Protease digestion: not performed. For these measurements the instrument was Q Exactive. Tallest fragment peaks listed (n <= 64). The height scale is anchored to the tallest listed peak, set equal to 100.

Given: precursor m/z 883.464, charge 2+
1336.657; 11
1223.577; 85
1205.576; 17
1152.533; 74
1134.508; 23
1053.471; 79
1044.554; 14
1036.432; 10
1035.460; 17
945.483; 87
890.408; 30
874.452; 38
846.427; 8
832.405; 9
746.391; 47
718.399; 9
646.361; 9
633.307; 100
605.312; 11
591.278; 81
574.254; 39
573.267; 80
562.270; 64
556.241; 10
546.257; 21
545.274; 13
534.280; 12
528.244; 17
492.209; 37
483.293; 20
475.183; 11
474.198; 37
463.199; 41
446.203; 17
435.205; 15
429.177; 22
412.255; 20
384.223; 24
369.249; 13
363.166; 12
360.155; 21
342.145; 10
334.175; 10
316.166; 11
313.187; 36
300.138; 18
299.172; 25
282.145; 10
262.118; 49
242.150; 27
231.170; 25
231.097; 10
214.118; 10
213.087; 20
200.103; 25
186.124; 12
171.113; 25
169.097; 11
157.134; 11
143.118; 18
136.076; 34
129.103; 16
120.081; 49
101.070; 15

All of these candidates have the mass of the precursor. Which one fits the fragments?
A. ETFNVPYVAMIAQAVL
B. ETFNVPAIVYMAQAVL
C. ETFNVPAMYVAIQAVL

Best fit: C
The b and y ion matches total 6 for A, 5 for B and 9 for C.

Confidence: 0.99
Marked peaks: y2 at 231.17; b2 at 231.10; b4 at 492.21; b5 at 591.28; b8 at 890.41; b9 at 1053.47; b10 at 1152.53; b11 at 1223.58; b12 at 1336.66; y4-H2O at 412.26; b2-H2O at 213.09; b3-H2O at 360.16; b4-H2O at 474.20; b4-NH3 at 475.18; b5-H2O at 573.27; b5-NH3 at 574.25; b9-H2O at 1035.46; b11-H2O at 1205.58; p-H2O(2+) at 874.45; int. VA-CO at 143.12; int. PA at 169.10; int. VA at 171.11; int. NV-CO at 186.12; int. QA at 200.10; int. NV at 214.12; int. IQ at 242.15; int. FN at 262.12; int. QAV at 299.17; int. PAM at 300.14; int. AIQ at 313.19; int. YVA at 334.18; int. TFN at 363.17; int. AIQA at 384.22; int. PAMY at 463.20; int. PAMYV at 562.27; int. PAMYVA at 633.31; immonium Q at 101.07; immonium F at 120.08; immonium Y at 136.08